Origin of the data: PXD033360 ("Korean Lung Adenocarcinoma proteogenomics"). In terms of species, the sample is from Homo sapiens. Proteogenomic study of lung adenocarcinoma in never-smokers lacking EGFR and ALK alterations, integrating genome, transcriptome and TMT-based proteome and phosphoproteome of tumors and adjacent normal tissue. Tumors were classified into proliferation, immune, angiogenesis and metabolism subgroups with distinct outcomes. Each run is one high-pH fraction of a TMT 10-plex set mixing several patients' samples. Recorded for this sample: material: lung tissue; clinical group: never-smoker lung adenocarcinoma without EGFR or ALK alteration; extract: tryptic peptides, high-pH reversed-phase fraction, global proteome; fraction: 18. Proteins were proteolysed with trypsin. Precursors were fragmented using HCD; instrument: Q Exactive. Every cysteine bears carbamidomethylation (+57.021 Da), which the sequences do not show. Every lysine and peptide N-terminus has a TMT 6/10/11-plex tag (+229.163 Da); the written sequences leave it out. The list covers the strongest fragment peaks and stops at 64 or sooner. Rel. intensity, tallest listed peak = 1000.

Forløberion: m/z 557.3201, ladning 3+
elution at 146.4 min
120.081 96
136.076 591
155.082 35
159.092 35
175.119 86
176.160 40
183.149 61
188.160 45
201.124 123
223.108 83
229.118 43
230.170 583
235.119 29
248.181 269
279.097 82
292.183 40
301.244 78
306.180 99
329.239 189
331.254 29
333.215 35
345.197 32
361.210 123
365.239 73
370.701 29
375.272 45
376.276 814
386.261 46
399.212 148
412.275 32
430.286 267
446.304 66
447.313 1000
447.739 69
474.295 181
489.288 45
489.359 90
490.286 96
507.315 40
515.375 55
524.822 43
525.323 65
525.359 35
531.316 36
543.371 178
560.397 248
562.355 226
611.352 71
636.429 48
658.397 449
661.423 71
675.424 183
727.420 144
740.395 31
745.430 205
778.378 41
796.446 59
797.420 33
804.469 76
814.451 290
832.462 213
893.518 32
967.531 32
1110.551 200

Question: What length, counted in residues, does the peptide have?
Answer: Length: 11 residues.

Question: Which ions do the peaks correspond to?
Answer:
- y2, 447.31
- y1, 376.28
- imm(Y), 136.08
- tag ion, 230.17
- b4, 658.40
- b6-18, 814.45
- b2, 430.29
- y3, 560.40
- b6, 832.46
- b5, 745.43
- b8, 1110.55
- b1, 329.24
- y4, 675.42
- b3, 543.37
- b5-18, 727.42
- ID-28 internal, 201.12
- YD internal, 279.10
- a1, 301.24
- a6, 804.47
- a3, 515.38
- ID internal, 229.12
- b3-18, 525.36
- b2-18, 412.28

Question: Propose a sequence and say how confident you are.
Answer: VTIDSSYDIAK 99%

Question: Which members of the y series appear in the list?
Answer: y1, y2, y3 and y4.

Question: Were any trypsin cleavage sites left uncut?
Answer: No.

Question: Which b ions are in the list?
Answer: b1, b2, b3, b4, b5, b6 and b8.

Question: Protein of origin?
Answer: Chitinase-3-like protein 1 (CHI3L1, P36222), residues 183 to 193.